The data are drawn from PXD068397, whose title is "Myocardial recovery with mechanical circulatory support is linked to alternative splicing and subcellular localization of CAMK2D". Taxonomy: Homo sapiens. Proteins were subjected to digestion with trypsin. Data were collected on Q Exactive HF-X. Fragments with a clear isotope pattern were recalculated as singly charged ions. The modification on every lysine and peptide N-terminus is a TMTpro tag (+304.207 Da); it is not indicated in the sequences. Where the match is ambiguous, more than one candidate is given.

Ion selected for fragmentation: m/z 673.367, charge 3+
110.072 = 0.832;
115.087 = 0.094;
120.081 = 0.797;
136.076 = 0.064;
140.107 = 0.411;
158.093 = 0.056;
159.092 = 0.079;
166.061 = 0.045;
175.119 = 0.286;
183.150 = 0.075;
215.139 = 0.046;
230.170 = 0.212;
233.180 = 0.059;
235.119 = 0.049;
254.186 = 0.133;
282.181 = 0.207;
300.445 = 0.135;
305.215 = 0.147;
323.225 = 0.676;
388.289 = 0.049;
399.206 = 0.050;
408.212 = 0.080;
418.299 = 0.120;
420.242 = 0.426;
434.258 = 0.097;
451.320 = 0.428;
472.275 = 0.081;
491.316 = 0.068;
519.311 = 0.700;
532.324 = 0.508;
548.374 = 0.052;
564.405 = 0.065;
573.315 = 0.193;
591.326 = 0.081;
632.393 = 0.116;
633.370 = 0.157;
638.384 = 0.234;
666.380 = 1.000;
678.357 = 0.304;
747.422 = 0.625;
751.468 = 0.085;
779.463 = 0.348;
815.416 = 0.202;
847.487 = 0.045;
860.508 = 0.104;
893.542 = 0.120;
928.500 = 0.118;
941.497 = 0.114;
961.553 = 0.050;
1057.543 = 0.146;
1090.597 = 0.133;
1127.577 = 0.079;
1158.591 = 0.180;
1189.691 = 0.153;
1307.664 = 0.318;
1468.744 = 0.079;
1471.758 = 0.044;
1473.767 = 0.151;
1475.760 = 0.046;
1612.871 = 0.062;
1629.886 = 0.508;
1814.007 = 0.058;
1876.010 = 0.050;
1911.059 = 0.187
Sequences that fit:
1) LDVDITELHSW(ox)ITR (confidence 70%)
2) something unlisted (confidence 30%)
Fragment matches: imm(H) = 110.07; y(1)-NH3 = 158.09; imm(W) = 159.09; y(1) = 175.12; tag ion = 305.22; y(6)-H2O++ = 399.21; y(6)++ = 408.21; b(1) = 418.30; y(4)-H2O = 573.32; y(4) = 591.33; b(3) = 632.39; y(5) = 678.36; b(4) = 747.42; y(6) = 815.42; b(5) = 860.51; y(7) = 928.50; b(6) = 961.55; y(8) = 1057.54; b(7) = 1090.60; y(9) = 1158.59; y(12)-NH3 = 1468.74